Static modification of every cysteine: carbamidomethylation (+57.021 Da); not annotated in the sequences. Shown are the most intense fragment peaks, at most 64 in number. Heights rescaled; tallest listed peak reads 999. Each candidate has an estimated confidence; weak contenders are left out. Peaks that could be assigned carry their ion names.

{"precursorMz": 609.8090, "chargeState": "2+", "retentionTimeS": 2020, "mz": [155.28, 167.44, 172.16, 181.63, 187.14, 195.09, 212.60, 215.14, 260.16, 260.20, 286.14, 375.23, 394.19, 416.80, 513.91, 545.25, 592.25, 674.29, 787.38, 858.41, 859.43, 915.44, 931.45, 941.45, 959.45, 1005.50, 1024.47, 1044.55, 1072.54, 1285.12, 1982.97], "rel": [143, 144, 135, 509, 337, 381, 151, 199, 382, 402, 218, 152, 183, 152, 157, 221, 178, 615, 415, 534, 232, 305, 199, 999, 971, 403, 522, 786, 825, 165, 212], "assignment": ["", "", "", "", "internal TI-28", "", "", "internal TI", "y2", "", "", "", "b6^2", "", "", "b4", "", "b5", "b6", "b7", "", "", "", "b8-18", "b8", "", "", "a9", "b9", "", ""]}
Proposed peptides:
- RLCDEIATIQ (prob. 99%)
Modified residues: only the fixed ones
Molecular formula: C50H87N15O18S
Mass error: -3.3 ppm
Share of listed intensity explained: 58%
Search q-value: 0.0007
Measured neutral mass: 1217.603 Da
Cleavage: one end was not made by the enzyme

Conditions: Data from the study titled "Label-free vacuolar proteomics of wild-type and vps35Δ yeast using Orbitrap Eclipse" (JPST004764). The biological material was derived from Saccharomyces cerevisiae. Vacuole isolation from stationary-phase cells; digestion with the Preomics iST kit; label-free DDA on an Orbitrap Eclipse with FAIMS (-45/-65 V); Proteome Discoverer search against UniProt yeast, 1% FDR. Recorded for this sample: strain: BY4741; material: isolated vacuoles; genotype: wild type; time: stationary phase. For digestion, trypsin was used. Measured on Orbitrap Eclipse (HCD).